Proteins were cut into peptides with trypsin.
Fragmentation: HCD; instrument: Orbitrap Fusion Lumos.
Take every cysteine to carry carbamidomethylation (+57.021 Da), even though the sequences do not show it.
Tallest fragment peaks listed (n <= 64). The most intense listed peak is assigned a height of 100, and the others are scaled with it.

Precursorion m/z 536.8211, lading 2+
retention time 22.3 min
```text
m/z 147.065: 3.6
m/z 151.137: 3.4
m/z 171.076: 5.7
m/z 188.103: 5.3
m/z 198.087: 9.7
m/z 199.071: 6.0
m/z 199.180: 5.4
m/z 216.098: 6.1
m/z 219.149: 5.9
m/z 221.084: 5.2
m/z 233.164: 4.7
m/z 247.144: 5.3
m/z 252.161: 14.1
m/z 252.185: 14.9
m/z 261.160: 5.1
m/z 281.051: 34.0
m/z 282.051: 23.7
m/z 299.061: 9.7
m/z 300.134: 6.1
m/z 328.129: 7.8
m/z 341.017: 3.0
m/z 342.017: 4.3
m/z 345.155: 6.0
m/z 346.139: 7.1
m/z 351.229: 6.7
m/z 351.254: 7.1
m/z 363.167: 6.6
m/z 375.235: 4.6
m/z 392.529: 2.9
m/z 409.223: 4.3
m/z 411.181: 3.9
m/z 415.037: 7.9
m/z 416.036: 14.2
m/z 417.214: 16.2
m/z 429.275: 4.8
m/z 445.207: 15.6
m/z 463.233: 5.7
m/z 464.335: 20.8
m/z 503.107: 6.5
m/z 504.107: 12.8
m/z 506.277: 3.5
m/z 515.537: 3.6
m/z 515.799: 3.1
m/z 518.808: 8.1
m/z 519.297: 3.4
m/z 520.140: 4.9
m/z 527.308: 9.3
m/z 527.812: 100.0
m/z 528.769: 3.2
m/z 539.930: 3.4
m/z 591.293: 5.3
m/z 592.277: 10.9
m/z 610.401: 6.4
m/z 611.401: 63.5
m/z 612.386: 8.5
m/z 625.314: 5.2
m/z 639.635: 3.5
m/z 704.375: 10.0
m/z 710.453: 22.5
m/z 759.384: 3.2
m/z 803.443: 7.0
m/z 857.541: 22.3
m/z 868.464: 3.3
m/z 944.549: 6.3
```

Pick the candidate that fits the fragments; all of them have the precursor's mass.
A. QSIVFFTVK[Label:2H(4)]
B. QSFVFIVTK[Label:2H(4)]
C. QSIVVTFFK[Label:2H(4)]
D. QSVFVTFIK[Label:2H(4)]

Select B (QSFVFIVTK[Label:2H(4)]). A count of matched b and y ions gives 5 for A, 9 for B, 5 for C and 5 for D.

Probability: 0.99
Annotation: 151.137 y1 | 188.103 a2 | 198.087 b2-H2O | 199.071 b2-NH3 | 216.098 b2 | 219.149 internal FV-CO | 233.164 internal FI-CO | 247.144 internal FV | 252.185 y2 | 261.160 internal FI | 345.155 b3-H2O | 346.139 b3-NH3 | 351.254 y3 | 363.167 b3 | 429.275 y7^2+ | 445.207 b4-NH3 | 464.335 y4 | 527.812 precursor-H2O^2+ | 591.293 b5-H2O | 592.277 b5-NH3 | 611.401 y5 | 704.375 b6-H2O | 803.443 b7-H2O | 857.541 y7